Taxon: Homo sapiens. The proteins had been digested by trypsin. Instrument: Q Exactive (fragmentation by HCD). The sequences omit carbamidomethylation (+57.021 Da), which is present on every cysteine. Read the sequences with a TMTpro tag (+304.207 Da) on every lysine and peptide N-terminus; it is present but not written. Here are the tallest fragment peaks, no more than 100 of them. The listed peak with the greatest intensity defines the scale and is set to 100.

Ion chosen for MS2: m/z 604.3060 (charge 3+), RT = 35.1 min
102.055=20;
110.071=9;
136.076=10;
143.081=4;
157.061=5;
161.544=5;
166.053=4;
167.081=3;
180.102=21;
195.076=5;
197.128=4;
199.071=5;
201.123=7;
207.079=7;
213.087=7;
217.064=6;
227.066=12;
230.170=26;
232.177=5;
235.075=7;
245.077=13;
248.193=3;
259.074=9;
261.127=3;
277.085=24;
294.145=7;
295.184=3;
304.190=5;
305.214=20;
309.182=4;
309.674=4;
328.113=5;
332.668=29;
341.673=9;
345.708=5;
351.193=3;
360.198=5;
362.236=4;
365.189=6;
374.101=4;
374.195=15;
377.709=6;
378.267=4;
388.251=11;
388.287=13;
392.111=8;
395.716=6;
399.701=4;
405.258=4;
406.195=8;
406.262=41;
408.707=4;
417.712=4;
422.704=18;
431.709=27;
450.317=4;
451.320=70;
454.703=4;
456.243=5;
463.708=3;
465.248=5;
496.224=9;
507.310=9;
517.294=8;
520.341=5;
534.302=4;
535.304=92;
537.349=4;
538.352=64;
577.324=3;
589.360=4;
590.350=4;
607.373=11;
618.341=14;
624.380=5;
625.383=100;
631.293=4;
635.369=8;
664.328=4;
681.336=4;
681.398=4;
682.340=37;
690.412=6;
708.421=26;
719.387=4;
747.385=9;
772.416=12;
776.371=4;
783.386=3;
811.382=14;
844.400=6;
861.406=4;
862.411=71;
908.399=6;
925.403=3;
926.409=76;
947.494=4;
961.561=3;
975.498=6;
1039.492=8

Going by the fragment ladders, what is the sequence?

The neutral mass is 1809.896 Da for the 3+ precursor at m/z 604.3060.

Start at 19.018 (water plus a proton) and follow the y series from the C-terminus:
y1 451.320: +432.302 = K(+304.21)
y2 538.352: +87.032 = S
y3 625.383: +87.031 = S
y4 772.416: +147.033 = M(+15.99)
From the final y ion to the full peptide (MH+): 1038.49 = a stretch of undetermined residues

b series | from N-terminus | start H+ (1.007):
b1 406.262: +405.255 = T with the terminal +304.21
b2 535.304: +129.042 = E
b3 682.340: +147.036 = M(+15.99)
b4 811.382: +129.042 = E
b5 926.409: +115.027 = D
b6 1039.492: +113.083 = L/I

TEM[+15.9949]EDLM[+15.9949]SSK matches; calculated mass 1809.899 Da. The ladders do not distinguish L from I.

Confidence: confident
Assignments:
m/z 625.383: y3
m/z 535.304: b2
m/z 926.409: b5
m/z 862.411: b5-CH4SO
m/z 451.320: y1
m/z 538.352: y2
m/z 406.262: b1
m/z 682.340: b3
m/z 708.421: y4-CH4SO
m/z 277.085: internal EM[+15.9949]
m/z 305.214: tag ion
m/z 102.055: imm. E
m/z 811.382: b4
m/z 618.341: b3-CH4SO
m/z 245.077: internal ED
m/z 227.066: internal ED-H2O
m/z 772.416: y4
m/z 607.373: y3-H2O
m/z 507.310: a2
m/z 747.385: b4-CH4SO
m/z 259.074: internal EM[+15.9949]-H2O
m/z 392.111: internal M[+15.9949]ED
m/z 1039.492: b6
m/z 517.294: b2-H2O
m/z 207.079: internal M[+15.9949]S-CO
m/z 235.075: internal M[+15.9949]S
m/z 377.709: y4-H2O++
m/z 217.064: internal M[+15.9949]S-H2O
m/z 908.399: b5-H2O
m/z 975.498: b6-CH4SO
m/z 304.190: y3-H2O++
m/z 520.341: y2-H2O
m/z 664.328: b3-H2O
m/z 378.267: a1
m/z 374.101: internal M[+15.9949]ED-H2O
m/z 783.386: a4
m/z 261.127: internal LM[+15.9949]